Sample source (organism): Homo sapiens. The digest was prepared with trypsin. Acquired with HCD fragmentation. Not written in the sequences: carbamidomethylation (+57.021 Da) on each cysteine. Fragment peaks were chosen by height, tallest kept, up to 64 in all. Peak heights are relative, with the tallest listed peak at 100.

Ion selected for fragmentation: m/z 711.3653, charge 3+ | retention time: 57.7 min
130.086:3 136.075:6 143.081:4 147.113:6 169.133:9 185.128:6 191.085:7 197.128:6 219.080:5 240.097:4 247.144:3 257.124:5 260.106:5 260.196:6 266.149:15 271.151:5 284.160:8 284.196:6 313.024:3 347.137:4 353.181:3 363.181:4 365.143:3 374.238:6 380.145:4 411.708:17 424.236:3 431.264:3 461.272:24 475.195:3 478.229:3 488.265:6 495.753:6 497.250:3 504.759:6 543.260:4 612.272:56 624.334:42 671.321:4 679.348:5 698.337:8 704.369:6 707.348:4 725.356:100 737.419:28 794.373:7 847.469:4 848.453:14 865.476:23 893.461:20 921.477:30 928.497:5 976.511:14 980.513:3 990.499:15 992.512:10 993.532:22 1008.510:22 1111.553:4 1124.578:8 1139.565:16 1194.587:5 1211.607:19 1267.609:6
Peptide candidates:
  RNPEDLPVSMQQIYSNLK (99%)
Chemical formula: C92H150N26O30S
Theoretical neutral mass: 2131.0732 Da
Mass error: +0.4 ppm
Explained intensity: 86%
Protein: Interleukin-20 receptor subunit alpha (IL20RA, Q9UHF4)
Species: Homo sapiens
Precursor neutral mass: 2131.074 Da
Stretches of unproven order: R1-N2, P3-E4
What each peak is:
  725.36 b6
  612.27 b5
  624.33 y5
  921.48 b8
  737.42 y6
  461.27 y4
  865.48 y7
  1008.51 b9
  993.53 y8
  1211.61 y10
  411.71 b7^2
  990.50 b9-H2O
  266.15 int(PVS-H2O)
  848.45 y7-NH3
  976.51 y8-NH3
  169.13 int(PV-CO)
  284.16 int(PVS)
  1124.58 y9
  698.34 b12^2
  191.09 int(SM-CO)
  504.76 b9^2
  488.27 y8-H2O^2
  136.08 immonium Y
  260.20 y2
  495.75 b9-H2O^2
  197.13 int(PV)
  374.24 y3
  704.37 y12^2
  1267.61 b11
  147.11 y1
  1194.59 y10-NH3
  219.08 int(SM)
  260.11 int(MQ)
  257.12 int(QQ)
  271.15 b2
  347.14 int(SMQ)
  847.47 y7-H2O
  671.32 int(PVSMQQ)
  707.35 b6-H2O
  363.18 b6^2
  543.26 int(PVSMQ)
  365.14 int(YSN)
  424.24 y7-H2O^2
  475.20 int(SMQQ)
  478.23 int(IYSN)
  497.25 b4
  980.51 a9
  130.09 y1-NH3